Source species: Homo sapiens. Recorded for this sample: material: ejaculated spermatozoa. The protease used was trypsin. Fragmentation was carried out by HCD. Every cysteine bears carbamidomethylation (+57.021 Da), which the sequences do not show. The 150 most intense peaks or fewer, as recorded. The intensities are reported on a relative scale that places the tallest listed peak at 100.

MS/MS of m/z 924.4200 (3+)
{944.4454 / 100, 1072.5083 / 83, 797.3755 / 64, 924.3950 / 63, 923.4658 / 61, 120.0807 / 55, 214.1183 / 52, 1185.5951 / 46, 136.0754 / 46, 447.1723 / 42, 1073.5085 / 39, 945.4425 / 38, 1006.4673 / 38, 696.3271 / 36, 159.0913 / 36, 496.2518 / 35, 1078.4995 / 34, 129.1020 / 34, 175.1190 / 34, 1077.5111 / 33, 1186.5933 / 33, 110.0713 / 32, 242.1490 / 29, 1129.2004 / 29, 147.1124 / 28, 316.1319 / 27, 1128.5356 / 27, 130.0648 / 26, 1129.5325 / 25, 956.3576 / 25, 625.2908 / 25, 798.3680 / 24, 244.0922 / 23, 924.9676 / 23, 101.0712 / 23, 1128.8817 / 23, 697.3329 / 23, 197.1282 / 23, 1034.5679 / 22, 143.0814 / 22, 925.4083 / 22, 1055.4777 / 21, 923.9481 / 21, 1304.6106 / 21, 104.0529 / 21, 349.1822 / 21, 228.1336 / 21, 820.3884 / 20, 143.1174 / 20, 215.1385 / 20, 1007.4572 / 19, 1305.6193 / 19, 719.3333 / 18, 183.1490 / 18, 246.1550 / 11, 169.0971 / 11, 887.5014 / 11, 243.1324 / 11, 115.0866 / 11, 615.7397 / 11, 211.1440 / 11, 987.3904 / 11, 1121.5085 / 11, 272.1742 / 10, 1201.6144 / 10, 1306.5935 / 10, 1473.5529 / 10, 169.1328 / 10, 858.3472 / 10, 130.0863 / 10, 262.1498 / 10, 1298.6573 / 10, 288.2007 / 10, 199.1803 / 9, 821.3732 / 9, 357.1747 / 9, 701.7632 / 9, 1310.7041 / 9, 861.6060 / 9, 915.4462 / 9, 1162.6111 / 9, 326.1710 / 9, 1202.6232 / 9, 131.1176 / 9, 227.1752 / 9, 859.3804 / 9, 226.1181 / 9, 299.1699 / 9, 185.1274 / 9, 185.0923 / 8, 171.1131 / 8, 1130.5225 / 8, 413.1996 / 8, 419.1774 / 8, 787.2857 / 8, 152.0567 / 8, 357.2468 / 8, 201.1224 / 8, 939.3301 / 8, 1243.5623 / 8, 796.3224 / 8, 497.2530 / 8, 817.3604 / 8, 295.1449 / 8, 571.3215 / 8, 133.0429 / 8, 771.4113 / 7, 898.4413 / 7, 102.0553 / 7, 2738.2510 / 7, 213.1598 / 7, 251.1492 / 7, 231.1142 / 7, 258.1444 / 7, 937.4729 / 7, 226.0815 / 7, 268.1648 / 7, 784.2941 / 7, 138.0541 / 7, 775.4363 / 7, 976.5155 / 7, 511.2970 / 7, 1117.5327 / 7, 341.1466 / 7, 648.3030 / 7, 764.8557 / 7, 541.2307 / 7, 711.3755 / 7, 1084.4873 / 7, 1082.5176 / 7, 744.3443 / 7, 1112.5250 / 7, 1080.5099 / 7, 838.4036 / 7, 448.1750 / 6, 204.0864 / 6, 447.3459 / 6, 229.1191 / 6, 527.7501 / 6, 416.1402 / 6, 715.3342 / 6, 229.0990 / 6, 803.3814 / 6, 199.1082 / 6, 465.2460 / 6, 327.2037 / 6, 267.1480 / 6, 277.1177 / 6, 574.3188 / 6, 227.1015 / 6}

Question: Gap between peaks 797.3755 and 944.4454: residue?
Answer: A gap of 147.0699 fits phenylalanine (F), residue mass 147.0684.

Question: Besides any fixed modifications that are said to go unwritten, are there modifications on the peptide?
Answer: No, there is none to report.

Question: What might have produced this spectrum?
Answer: SPMMPENAENEGDALLQFTAEFSSR
Assignment confidence: 90%

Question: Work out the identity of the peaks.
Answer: 944.45: y8, 1072.51: y9, 797.38: y7, 120.08: imm F, 1185.60: y10, 447.17: b4, 1073.51: y9 isotope, 945.44: y8 isotope, 696.33: y6, 496.25: y4, 175.12: y1, 1186.59: y10 isotope, 316.13: b3, 625.29: y5, 244.09: int. GDA, 101.07: imm Q, 697.33: y6 isotope, 1055.48: y9-NH3, 104.05: imm M, 349.18: y3, 987.39: b9, 1473.55: b14, 858.35: b8, 262.15: y2, 1298.66: y11, 357.17: int. GDAL, 185.09: b2, 419.18: a4, 497.25: y4 isotope, 102.06: imm E, 341.15: int. PEN, 448.18: b4 isotope, 527.75: y9-H2O 2+, 416.14: int. NEGD

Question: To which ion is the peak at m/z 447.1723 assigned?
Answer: The signal at m/z 447.1723 is annotated b4: the first 4 residues (SPMM), charge 1+.

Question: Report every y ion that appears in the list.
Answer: y1, y2, y3, y4, y5, y6, y7, y8, y9, y10 and y11.